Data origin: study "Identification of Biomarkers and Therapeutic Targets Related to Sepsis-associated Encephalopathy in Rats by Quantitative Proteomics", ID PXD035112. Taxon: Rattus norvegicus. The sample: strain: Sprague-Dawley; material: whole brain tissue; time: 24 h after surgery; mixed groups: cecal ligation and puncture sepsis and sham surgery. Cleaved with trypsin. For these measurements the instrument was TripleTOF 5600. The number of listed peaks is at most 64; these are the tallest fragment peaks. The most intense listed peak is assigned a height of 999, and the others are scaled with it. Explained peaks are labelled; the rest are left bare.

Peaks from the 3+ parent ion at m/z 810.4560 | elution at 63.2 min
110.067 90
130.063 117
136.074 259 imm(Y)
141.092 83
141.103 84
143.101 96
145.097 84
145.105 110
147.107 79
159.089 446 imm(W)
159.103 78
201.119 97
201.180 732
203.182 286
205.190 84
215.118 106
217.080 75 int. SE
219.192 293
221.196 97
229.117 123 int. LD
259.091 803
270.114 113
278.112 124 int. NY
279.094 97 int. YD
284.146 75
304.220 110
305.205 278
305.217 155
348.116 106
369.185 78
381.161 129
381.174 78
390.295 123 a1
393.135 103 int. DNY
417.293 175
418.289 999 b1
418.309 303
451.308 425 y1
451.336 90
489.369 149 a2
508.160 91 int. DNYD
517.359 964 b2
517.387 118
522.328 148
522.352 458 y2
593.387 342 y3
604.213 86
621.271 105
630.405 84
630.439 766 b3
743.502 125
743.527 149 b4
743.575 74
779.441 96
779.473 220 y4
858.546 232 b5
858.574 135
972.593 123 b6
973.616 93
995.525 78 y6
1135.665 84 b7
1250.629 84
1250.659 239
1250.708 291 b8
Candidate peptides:
* [+304.2054]-LVILDNYDLASEWAAK[+304.2054], high, 99%
PTMs: an iTRAQ 8-plex tag on the N-terminus and an iTRAQ 8-plex tag on K16 | Elemental formula: C98[13C]14H177N25[15N]2O32 | Precursor mass error: -0.1 ppm | Source protein: Glucosamine-6-phosphate isomerase (Gnpda2, F7FL82) | Taxon: Rattus norvegicus | Observed mass: 2428.346 Da | Residues the ladder does not order: L9-A10, S11-E12